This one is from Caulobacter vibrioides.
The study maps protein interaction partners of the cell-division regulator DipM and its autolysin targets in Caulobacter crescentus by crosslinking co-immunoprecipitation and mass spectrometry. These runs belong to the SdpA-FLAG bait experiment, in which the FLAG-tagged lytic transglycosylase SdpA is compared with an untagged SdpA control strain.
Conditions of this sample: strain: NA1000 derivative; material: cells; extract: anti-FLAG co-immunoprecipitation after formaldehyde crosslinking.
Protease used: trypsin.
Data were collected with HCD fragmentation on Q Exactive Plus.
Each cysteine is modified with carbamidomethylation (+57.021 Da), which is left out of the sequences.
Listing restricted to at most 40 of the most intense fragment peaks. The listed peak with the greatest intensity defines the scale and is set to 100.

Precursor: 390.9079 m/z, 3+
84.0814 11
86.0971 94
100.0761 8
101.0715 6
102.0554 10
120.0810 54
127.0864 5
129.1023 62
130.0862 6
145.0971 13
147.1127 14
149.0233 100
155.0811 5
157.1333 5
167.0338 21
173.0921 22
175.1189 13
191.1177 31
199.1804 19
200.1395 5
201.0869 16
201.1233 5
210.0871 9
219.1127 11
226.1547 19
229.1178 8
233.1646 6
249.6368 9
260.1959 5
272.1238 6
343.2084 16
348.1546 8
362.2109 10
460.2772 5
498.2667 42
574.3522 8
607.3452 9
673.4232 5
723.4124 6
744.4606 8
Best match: LIAEAVEVAKK - highly likely, 90%
Theoretical neutral mass: 1169.7020 Da | Precursor error: -0.1 ppm | Backbone bonds with an ion: 4 of 10 | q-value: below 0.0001 | Protein's organism: Caulobacter vibrioides | Neutral mass: 1169.702 Da
Identified fragments: 84.0814 -> immonium K-17; 86.0971 -> immonium L/I; 102.0554 -> immonium E; 129.1023 -> y1-18; 130.0862 -> y1-17; 147.1127 -> y1; 199.1804 -> a2; 272.1238 -> AEA internal; 574.3522 -> y5; 673.4232 -> y6; 744.4606 -> y7